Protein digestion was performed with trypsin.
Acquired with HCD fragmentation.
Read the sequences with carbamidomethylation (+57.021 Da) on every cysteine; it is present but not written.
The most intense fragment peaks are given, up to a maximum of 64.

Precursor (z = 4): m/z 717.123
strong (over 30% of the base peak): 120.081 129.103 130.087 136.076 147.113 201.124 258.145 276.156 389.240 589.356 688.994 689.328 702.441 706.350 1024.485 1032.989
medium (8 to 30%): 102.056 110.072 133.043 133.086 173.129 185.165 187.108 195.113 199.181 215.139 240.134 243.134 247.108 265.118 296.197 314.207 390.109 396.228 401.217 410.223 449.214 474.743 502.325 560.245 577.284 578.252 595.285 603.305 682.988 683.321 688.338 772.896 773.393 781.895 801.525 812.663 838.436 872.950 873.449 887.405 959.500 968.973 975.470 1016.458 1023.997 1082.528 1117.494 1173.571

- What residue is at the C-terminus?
  K (lysine).

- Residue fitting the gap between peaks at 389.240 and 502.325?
  Between the peaks lies a gap of 113.085, matching leucine or isoleucine (L/I), for which the residue mass is 113.084.

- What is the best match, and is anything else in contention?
  EYREKIETELRDICNDVLSLLEK (prob. 0.99)

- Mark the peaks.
  129.10 is y1-H2O; 1032.99 is b16²⁺; 702.44 is y6; 136.08 is imm(Y); 689.33 is b5-NH3; 589.36 is y5; 258.15 is y2-H2O; 147.11 is y1; 688.99 is b16³⁺; 706.35 is b5; 276.16 is y2; 389.24 is y3; 130.09 is y1-NH3; 201.12 is int(LS); 102.06 is a1; 781.90 is b12²⁺; 243.13 is int(IE); 401.22 is b6-H2O²⁺; 296.20 is int(LSL-H2O); 215.14 is int(IE-CO); 502.33 is y4; 314.21 is int(LSL); 1082.53 is b17²⁺; 133.04 is imm(C(cam)); 173.13 is int(LS-CO); 410.22 is b6²⁺; 838.44 is b13²⁺; 560.25 is b4-H2O; 773.39 is b12-H2O²⁺ iso1; 959.50 is y16²⁺; 265.12 is a2; 390.11 is int(CND); 474.74 is b7²⁺; 688.34 is b5-H2O; 975.47 is b15²⁺; 772.90 is b12-H2O²⁺; 449.21 is b3; 578.25 is b4

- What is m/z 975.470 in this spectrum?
  m/z 975.470 corresponds to b15²⁺, i.e. the first 15 residues (EYREKIETELRDICN), charge 2+.

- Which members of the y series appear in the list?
  y1, y2, y3, y4, y5, y6 and y16.

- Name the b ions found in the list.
  b3, b4, b5, b6, b7, b12, b13, b15, b16 and b17.

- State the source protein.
  14-3-3 protein zeta/delta (YWHAZ, P63104), residues 81 to 103.